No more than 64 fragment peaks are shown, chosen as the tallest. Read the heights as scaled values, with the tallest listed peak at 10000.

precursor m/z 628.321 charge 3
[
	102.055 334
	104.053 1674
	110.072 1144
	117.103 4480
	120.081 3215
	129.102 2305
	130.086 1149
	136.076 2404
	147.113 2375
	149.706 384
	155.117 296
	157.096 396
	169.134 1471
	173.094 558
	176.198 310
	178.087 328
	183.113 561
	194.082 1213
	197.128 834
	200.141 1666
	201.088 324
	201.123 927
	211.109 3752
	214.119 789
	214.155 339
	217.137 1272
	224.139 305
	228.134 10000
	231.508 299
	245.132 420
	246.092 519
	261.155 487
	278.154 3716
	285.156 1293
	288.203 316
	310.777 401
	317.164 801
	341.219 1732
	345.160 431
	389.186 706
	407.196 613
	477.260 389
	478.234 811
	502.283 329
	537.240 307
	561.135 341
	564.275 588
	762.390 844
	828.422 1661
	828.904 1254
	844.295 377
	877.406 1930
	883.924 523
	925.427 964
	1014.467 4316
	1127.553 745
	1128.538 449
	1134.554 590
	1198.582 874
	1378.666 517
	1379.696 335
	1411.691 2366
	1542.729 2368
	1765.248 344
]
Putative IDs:
* VQLMGGVALHDGNIAEMK (prob. 99%)
PTMs: none
Theoretical neutral mass: 1881.9441 Da
Bonds covered: 12 of 17
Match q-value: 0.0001
Taxon: Bacillus subtilis
Precursor neutral mass: 1881.941 Da
Residues whose order the peaks leave open: V1-Q2, G5-V7, G12-I14
Fragment matches: 147.113: y1 | 278.154: y2 | 407.196: y3 | 478.234: y4 | 762.390: y7 | 877.406: y8 | 1014.467: y9 | 1127.553: y10 | 564.275: y10++ | 1198.582: y11 | 1411.691: y14 | 1542.729: y15 | 828.422: y16++ | 228.134: b2 | 341.219: b3 | 129.102: y1-H2O | 130.086: y1-NH3 | 389.186: y3-H2O | 883.924: y17-NH3++ | 211.109: b2-NH3 | 200.141: a2 | 157.096: int. GV | 173.094: int. AE-CO | 201.088: int. AE | 214.119: int. GGV | 217.137: int. LM-CO | 245.132: int. LM | 246.092: int. MGG | 285.156: int. GNI | 345.160: int. MGGV | 102.055: imm(E) | 104.053: imm(M) | 110.072: imm(H)

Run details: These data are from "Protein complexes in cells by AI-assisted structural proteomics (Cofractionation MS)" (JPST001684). The origin of the sample is Bacillus subtilis subsp. subtilis str. 168. Sample conditions: strain: 168. Protease used: trypsin. The instrument in this experiment was Q Exactive.